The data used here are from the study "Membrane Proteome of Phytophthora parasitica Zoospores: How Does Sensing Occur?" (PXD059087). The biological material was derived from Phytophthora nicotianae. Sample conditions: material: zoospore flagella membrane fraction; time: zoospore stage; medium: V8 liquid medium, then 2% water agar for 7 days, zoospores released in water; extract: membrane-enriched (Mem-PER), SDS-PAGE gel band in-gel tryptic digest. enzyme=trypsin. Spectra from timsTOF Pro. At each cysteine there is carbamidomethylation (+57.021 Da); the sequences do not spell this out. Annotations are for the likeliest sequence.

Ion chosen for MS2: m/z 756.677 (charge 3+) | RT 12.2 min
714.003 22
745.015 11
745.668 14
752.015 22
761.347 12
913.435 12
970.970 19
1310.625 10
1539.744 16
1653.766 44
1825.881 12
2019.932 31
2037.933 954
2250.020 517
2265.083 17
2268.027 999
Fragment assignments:
| m/z | ion |
|---|---|
| 1310.625 | y14 |
| 1653.766 | y17 |
| 1825.881 | y19 |
| 913.435 | y19++ |
| 2037.933 | y21 |
| 761.347 | y16-NH3++ |
| 2019.932 | y21-H2O |
| 2268.027 | parent |
Putative IDs:
#1 ETPDTADEVGHGTHTMGTAVGGK (tentative, 60%)